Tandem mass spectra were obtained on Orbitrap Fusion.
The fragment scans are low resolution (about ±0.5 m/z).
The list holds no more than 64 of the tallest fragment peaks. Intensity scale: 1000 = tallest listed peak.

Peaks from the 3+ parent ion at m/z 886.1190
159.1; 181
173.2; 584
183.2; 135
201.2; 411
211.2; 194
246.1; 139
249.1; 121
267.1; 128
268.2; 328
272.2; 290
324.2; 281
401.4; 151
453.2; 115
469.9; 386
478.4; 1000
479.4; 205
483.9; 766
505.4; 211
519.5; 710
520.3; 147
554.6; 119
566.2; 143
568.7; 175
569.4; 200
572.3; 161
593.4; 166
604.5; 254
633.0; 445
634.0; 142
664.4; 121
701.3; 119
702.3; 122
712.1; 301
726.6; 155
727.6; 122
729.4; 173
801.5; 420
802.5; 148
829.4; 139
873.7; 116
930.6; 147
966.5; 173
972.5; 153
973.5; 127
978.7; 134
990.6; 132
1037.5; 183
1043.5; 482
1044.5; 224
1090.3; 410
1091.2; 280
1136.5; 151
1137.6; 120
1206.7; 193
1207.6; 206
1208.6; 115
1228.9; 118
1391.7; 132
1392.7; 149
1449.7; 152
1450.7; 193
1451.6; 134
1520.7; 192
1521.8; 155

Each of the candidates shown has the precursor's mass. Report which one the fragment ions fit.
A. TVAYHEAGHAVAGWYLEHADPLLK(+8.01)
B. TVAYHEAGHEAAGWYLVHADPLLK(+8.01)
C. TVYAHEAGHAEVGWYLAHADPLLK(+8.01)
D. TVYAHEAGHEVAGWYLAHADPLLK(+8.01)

Answer: A, TVAYHEAGHAVAGWYLEHADPLLK(+8.01).

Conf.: 99%
Fragment annotation:
* 478.4 = y(4)
* 483.9 = b(9)++ or y(12)+++
* 519.5 = b(10)++
* 173.2 = a(2)
* 1043.5 = y(9) or y(19)++
* 633.0 = b(13)++
* 801.5 = y(7)
* 201.2 = b(2)
* 1090.3 = b(20)++
* 268.2 = y(2)
* 272.2 = b(3)
* 604.5 = b(12)++
* 1207.6 = b(12)
* 479.4 = y(4) M+1
* 1450.7 = b(14)
* 1206.7 = y(10)
* 1520.7 = y(13)
* 1037.5 = b(10)
* 159.1 = W immonium
* 568.7 = b(11)++
* 966.5 = b(9)
* 593.4 = y(5)
* 572.3 = b(5)
* 1521.8 = y(13) M+1
* 1449.7 = y(12)
* 401.4 = y(7)++
* 1136.5 = b(11)
* 1392.7 = y(11)
* 802.5 = y(7) M+1
* 930.6 = y(8)
* 829.4 = b(8)
* 183.2 = b(2)-H2O
* 1451.6 = b(14) M+1
* 978.7 = y(18)++
* 664.4 = y(6)
* 1137.6 = b(11) M+1
* 701.3 = b(6)
* 1228.9 = y(22)++
* 1208.6 = b(12) M+1